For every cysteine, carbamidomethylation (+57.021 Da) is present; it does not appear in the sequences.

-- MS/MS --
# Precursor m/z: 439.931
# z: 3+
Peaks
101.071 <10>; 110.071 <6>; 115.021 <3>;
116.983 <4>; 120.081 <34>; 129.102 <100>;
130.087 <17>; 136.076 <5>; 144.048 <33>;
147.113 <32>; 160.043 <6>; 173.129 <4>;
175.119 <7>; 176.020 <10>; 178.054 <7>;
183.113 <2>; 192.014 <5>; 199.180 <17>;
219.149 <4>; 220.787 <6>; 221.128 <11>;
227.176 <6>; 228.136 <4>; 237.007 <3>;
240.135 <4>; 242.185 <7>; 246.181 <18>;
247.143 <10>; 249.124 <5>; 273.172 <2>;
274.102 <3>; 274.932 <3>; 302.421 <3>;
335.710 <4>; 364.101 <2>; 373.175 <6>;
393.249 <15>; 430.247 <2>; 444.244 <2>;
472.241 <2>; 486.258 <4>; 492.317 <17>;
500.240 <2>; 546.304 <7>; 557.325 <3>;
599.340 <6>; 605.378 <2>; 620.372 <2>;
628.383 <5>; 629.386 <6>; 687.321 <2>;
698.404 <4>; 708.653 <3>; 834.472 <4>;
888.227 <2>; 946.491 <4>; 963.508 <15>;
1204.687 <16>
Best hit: ILKEDVQVFVK
Confidence: near certain, 99%
Modifications: none | Calculated monoisotopic mass: 1316.7704 Da | Matched intensity: 66% | Backbone bonds with an ion: 10 of 10 | Order not fixed by the main ion series: none
Peaks accounted for:
- 147.113: y1
- 246.181: y2
- 393.249: y3
- 492.317: y4
- 620.372: y5
- 834.472: y7
- 963.508: y8
- 546.304: y9²⁺
- 1204.687: y10
- 227.176: b2
- 599.340: b5
- 698.404: b6
- 129.102: y1-H2O
- 130.087: y1-NH3
- 946.491: y8-NH3
- 199.180: a2
- 219.149: int(VF-CO)
- 242.185: int(LK)
- 247.143: int(VF)
- 472.241: int(KEDV)
- 486.258: int(LKED)
- 101.071: immonium Q
- 120.081: immonium F

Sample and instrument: Digest: trypsin. Run on Orbitrap Fusion. The peak lists were processed by MaxQuant, which moves fragments of known charge to their 1+ m/z.